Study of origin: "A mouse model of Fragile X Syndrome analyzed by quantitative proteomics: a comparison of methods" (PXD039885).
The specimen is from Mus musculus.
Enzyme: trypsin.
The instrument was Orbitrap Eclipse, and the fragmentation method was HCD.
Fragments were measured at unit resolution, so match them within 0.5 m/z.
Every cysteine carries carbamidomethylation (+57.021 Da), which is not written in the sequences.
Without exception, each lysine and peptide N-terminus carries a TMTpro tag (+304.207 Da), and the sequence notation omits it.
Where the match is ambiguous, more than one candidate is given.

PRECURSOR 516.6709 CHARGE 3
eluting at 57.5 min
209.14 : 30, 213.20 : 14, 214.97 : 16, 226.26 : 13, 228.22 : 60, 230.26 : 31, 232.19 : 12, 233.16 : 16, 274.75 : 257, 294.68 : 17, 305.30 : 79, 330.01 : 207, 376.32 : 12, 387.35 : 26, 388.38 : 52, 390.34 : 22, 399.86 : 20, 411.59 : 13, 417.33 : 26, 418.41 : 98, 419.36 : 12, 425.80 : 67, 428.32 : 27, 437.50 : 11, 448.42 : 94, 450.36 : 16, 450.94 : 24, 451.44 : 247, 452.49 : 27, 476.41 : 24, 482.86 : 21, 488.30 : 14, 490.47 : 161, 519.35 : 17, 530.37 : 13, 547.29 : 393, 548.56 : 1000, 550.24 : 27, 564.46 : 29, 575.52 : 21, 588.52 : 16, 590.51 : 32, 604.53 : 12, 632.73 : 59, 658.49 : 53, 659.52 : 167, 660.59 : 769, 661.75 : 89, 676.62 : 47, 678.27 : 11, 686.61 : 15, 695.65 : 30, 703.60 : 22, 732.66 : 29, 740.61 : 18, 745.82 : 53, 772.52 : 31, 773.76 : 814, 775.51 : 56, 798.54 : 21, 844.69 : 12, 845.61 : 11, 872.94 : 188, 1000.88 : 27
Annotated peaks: 451.44 -> y1, 548.56 -> y2, 676.62 -> y3, 775.51 -> y4, 388.38 -> y4 2+, 418.41 -> b1, 660.59 -> b3, 773.76 -> b4, 387.35 -> b4 2+, 1000.88 -> b6, 659.52 -> y3-NH3, 419.36 -> b1 isotope, 452.49 -> y1 isotope, 661.75 -> b3 isotope
Top candidate: LELLVQPK
Est. probability: 99%
Also possible: none in contention
Elemental formula: C60[13C]14H128N12[15N]4O18; Mass error: -2.3 ppm; Precursor neutral mass: 1546.991 Da; Order taken from the database: E2-L3